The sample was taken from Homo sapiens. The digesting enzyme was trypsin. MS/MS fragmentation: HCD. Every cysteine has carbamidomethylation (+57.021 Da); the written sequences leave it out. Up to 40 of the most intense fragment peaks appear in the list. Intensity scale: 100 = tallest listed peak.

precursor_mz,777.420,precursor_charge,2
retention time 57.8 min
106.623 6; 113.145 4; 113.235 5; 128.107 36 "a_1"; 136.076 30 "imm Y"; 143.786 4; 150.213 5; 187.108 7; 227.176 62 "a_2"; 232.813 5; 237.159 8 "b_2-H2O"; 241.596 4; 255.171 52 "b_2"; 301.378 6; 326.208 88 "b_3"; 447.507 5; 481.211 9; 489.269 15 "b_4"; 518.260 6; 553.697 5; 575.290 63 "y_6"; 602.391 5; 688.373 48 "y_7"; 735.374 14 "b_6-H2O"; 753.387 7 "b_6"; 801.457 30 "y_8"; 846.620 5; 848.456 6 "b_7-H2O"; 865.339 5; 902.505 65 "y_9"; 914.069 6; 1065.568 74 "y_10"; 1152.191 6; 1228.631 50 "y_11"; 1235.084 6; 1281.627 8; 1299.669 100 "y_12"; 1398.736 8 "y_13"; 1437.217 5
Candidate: (+42.01)-LVAYYTLIGASGQR (0.99)
Modified residues: acetylation on the N-terminus
Molecular formula: C71H112N18O21
Calculated mass: 1552.8249 Da
Protein: Complement C3 (C3, P01024)
Location: 531-544
Species: Homo sapiens
Neutral mass: 1552.825 Da
Order taken from the database: G9-R14